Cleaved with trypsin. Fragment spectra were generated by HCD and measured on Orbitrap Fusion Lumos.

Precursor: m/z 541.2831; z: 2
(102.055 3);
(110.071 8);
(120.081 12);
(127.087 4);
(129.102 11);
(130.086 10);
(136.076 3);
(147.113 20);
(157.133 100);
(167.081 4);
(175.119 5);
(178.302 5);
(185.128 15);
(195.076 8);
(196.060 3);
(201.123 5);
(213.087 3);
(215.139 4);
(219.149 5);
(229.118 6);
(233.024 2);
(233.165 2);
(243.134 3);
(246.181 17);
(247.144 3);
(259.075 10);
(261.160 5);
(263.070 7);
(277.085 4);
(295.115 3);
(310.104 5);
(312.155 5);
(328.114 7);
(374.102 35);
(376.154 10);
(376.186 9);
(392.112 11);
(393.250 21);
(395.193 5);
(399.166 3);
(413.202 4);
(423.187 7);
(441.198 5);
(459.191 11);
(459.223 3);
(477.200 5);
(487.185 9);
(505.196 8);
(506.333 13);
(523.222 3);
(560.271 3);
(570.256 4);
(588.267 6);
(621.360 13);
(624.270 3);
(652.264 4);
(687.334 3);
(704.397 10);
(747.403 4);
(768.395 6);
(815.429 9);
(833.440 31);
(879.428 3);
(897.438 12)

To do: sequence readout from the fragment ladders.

Given a precursor m/z of 541.2831 and a charge of 2+, the neutral mass equals 1080.552 Da.

y series, read from the C-terminus, beginning at water plus a proton (19.018):
y1 147.113: +128.095 = K
y2 246.181: +99.068 = V
y3 393.250: +147.069 = F
y4 506.333: +113.083 = L/I
y5 621.360: +115.027 = D
y6 768.395: +147.035 = M(+15.99)
y7 897.438: +129.043 = E
Interval from the last y ion to the full peptide (MH+): 184.12 = a mass that would fit A + L/I

Reading, N- to C-terminus: [184.12 Da]EM(+15.99)DLFVK (unresolved stretches are given as masses). Any L could be I.

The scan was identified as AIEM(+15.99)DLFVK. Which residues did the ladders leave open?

184.12 Da is AI, whose residues add up to 184.121.
Total: 1080.553 Da calculated, 1080.552 Da from the precursor.

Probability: 99%
Identified fragments: y1 = 147.113, y2 = 246.181, y3 = 393.250, y4 = 506.333, y5 = 621.360, y6 = 768.395, y7 = 897.438, b2 = 185.128, y1-H2O = 129.102, y1-NH3 = 130.086, y6-CH4SO = 704.397, y6-NH3^2 = 376.186, y7-CH4SO = 833.440, y7-H2O = 879.428, a2 = 157.133, internal DL-CO = 201.123, internal IE-CO = 215.139, internal FV-CO = 219.149, internal DL = 229.118, internal LF-CO = 233.165, internal IE = 243.134, internal FV = 247.144, internal EM(+15.99)-H2O = 259.075, internal LF = 261.160, internal M(+15.99)D = 263.070, internal EM(+15.99) = 277.085, internal EM(+15.99)D-H2O = 374.102, internal M(+15.99)DL = 376.154, internal EM(+15.99)D = 392.112, internal IEM(+15.99)D = 505.196, internal M(+15.99)DLF = 523.222, imm E = 102.055, imm F = 120.081